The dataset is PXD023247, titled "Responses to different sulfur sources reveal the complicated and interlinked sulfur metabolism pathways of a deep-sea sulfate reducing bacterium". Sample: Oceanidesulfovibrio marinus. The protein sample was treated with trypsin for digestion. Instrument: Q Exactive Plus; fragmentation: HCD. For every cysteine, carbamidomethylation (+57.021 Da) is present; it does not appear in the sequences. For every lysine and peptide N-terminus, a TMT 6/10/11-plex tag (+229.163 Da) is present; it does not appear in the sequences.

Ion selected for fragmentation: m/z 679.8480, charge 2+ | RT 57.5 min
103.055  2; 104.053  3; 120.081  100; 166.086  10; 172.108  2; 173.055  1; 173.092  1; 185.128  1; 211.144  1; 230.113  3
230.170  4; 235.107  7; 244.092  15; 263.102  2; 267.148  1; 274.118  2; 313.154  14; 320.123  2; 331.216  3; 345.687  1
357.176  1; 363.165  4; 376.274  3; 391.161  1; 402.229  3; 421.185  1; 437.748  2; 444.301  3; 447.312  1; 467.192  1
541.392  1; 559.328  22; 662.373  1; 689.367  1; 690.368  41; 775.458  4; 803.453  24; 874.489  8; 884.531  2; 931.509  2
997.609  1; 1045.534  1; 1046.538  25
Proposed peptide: TLDMIAGDFF
How sure: 99%
Calculated mass: 1357.6791 Da | Explained intensity: 90% | Backbone bonds with an ion: 9 of 9 | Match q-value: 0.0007
Peak annotations:
103.055  2 unknown; 104.053  3 immonium M; 120.081  100 immonium F; 166.086  10 y1; 172.108  2 unknown; 173.055  1 int(GD); 173.092  1 unknown; 185.128  1 int(IA); 211.144  1 unknown; 230.113  3 unknown
230.170  4 cleaved tag; 235.107  7 int(DF-CO); 244.092  15 int(AGD); 263.102  2 int(DF); 267.148  1 unknown; 274.118  2 unknown; 313.154  14 y2; 320.123  2 int(GDF); 331.216  3 b1; 345.687  1 unknown
357.176  1 int(IAGD); 363.165  4 unknown; 376.274  3 unknown; 391.161  1 int(AGDF); 402.229  3 unknown; 421.185  1 unknown; 437.748  2 unknown; 444.301  3 b2; 447.312  1 unknown; 467.192  1 y4-H2O
541.392  1 unknown; 559.328  22 b3; 662.373  1 a4; 689.367  1 unknown; 690.368  41 b4; 775.458  4 a5; 803.453  24 b5; 874.489  8 b6; 884.531  2 unknown; 931.509  2 b7
997.609  1 unknown; 1045.534  1 unknown; 1046.538  25 b8